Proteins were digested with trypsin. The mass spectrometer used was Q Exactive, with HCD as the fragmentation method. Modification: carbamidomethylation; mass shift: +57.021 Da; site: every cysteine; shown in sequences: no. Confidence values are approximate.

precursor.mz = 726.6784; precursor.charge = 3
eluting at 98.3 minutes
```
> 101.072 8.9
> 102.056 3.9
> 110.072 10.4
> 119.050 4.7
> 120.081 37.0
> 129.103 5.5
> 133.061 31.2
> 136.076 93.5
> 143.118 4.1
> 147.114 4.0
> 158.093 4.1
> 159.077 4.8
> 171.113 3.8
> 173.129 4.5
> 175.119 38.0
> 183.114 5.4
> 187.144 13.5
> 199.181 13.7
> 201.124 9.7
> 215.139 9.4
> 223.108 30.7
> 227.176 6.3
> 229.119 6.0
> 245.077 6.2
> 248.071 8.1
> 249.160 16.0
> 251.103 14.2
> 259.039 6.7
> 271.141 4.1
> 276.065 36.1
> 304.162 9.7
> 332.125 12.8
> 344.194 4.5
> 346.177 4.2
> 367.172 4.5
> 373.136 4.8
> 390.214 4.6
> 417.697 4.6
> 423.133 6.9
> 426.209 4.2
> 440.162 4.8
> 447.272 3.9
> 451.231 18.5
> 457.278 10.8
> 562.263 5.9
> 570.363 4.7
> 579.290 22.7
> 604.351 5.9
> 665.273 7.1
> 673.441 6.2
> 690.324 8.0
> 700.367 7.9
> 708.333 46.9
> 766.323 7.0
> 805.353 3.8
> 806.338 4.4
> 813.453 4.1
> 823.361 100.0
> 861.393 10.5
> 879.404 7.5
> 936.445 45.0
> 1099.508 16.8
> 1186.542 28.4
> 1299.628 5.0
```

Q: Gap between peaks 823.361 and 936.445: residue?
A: The match is leucine or isoleucine (L/I): gap 113.084, residue mass 113.084.

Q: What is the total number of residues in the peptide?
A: Number of residues: 16.

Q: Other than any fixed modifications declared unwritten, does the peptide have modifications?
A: Yes, it carries a diglycine remnant of ubiquitin on K4.

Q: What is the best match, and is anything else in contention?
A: DCFK[+114.0429]TIISYIDEQFER
Assignment confidence: 99%
Competing matches: none found

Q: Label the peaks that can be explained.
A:
  101.072 immonium Q
  102.056 immonium E
  120.081 immonium F
  136.076 immonium Y
  158.093 y1-NH3
  173.129 int IS-CO
  175.119 y1
  183.114 int IS-H2O
  187.144 int TI-CO
  199.181 int II-CO
  201.124 int IS
  215.139 int TI
  223.108 int SY-CO
  227.176 int II
  229.119 int ID
  245.077 int DE
  248.071 a2
  251.103 int SY
  276.065 b2
  304.162 y2
  344.194 int K[+114.0429]T
  373.136 int DEQ
  390.214 int FK[+114.0429]
  423.133 b3
  451.231 y3
  457.278 int K[+114.0429]TI
  562.263 y4-NH3
  570.363 int K[+114.0429]TII
  579.290 y4
  604.351 int FK[+114.0429]TI
  665.273 b4
  690.324 y5-H2O
  708.333 y5
  766.323 b5
  805.353 y6-H2O
  806.338 y6-NH3
  823.361 y6
  861.393 b6-H2O
  879.404 b6
  936.445 y7
  1099.508 y8
  1186.542 y9
  1299.628 y10

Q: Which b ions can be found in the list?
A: b2, b3, b4, b5 and b6.